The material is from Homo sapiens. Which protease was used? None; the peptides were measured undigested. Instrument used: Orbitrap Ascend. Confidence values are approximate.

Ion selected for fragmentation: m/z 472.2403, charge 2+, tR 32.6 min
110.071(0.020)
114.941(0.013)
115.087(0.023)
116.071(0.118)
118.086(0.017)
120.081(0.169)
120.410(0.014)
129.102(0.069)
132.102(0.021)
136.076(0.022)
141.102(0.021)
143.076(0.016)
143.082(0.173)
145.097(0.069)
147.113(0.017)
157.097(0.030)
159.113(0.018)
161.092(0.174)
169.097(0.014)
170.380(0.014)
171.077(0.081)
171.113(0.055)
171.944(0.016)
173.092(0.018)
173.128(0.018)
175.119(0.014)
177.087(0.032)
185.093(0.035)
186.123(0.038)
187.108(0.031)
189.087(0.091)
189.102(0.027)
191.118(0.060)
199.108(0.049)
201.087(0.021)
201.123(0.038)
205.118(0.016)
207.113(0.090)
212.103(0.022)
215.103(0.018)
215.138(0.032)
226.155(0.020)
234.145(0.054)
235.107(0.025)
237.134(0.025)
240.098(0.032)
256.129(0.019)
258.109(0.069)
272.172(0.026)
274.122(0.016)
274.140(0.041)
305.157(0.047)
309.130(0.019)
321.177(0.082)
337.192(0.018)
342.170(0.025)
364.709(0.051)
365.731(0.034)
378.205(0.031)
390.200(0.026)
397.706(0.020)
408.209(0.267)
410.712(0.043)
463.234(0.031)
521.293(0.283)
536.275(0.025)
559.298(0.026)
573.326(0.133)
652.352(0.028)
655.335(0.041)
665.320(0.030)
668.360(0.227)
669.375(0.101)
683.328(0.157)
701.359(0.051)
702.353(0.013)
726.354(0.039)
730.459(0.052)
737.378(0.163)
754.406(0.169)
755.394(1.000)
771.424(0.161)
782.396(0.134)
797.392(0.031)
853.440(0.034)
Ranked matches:
1. STSFISSSK (confident)
Share of listed intensity explained: 52%
Backbone bonds with an ion: 7 of 8
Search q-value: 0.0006
Source protein: E3 ubiquitin-protein ligase UBR1 (UBR1, Q8IWV7)
Precursor neutral mass: 942.466 Da
Labelled peaks:
mz,ion
147.113,y1 +K
234.145,y2 +S
321.177,y3 +S
408.209,y4 +S
521.293,y5 +I
668.360,y6 +F
755.394,y7 +S
189.087,b2 +ST
536.275,b5 +SFI
129.102,y1-H2O
390.200,y4-H2O
737.378,y7-H2O
171.077,b2-H2O
258.109,b3-H2O
161.092,a2
463.234,precursor-H2O^2+
173.128,internal-IS-CO
201.123,internal-IS
207.113,internal-SF-CO
235.107,internal-SF
120.081,imm(F)